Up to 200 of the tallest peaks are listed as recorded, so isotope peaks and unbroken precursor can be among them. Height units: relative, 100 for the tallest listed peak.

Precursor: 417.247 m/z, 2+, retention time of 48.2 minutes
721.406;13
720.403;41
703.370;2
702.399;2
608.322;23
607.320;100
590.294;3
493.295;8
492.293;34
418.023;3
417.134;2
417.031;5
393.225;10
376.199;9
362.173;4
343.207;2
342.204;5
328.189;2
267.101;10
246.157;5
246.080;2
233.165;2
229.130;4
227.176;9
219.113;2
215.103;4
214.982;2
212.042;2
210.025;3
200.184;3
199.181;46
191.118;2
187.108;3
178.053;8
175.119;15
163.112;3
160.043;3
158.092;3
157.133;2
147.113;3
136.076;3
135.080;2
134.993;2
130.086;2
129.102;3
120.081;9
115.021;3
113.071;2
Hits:
1. ILDVFAR	0.98
Modified residues: none; Formula: C39H64N10O10; Calculated monoisotopic mass: 832.4807 Da; Precursor neutral mass: 832.479 Da
What each peak is: 175.119 -> y1; 246.157 -> y2; 393.225 -> y3; 492.293 -> y4; 607.320 -> y5; 720.403 -> y6; 227.176 -> b2; 342.204 -> b3; 158.092 -> y1-NH3; 229.130 -> y2-NH3; 376.199 -> y3-NH3; 590.294 -> y5-NH3; 702.399 -> y6-H2O; 199.181 -> a2; 187.108 -> int(DV-CO); 191.118 -> int(FA-CO); 215.103 -> int(DV); 219.113 -> int(FA); 328.189 -> int(LDV); 362.173 -> int(DVF); 120.081 -> imm. F; 200.184 -> a2+i; 343.207 -> b3+i; 493.295 -> y4+i; 608.322 -> y5+i; 721.406 -> y6+i

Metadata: Protein digestion was performed with trypsin. Spectra were acquired by HCD fragmentation; the instrument was Q Exactive.